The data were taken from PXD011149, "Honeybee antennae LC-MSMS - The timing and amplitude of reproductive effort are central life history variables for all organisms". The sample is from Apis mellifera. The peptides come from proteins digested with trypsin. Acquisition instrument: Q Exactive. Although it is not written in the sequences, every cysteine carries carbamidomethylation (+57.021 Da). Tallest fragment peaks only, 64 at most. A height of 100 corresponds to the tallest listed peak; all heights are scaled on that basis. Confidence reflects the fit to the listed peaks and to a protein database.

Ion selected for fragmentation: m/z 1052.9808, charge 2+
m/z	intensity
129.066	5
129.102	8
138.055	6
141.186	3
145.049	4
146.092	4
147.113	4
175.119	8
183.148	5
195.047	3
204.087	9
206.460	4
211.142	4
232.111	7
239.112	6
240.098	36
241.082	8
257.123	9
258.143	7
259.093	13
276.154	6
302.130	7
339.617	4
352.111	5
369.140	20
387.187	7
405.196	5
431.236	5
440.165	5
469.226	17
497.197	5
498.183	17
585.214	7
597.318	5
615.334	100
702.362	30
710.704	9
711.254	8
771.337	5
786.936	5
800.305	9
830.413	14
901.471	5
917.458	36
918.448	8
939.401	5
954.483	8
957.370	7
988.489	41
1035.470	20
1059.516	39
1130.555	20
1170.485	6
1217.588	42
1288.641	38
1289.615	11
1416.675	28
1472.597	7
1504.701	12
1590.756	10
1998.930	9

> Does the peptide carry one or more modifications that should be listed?
None to report.

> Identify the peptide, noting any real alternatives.
- QQEESSGAASAAASGASPLEEK - firm

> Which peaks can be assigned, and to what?
615.334: y5
1217.588: y13
988.489: y10
1059.516: y11
1288.641: y14
917.458: y9
240.098: b2-NH3
702.362: y6
1416.675: y16
1130.555: y12
369.140: b3-NH3
469.226: int. PLEE
498.183: b4-NH3
830.413: y8
259.093: int. EE
1590.756: y18
257.123: b2
800.305: b8-NH3
129.102: y1-H2O
241.082: int. EE-H2O
258.143: y2-H2O
387.187: y3-H2O
1472.597: b17-H2O
957.370: b10-H2O
585.214: b5-NH3
1170.485: b13-H2O
276.154: y2
239.112: b2-H2O
183.148: int. PL-CO
405.196: y3
497.197: b4-H2O
597.318: y5-H2O
129.066: int. GA
147.113: y1
211.142: int. PL

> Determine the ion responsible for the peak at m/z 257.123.
m/z: 257.123 | Ion: b2 | Description: the first 2 residues (QQ), charge 1+

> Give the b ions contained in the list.
b2.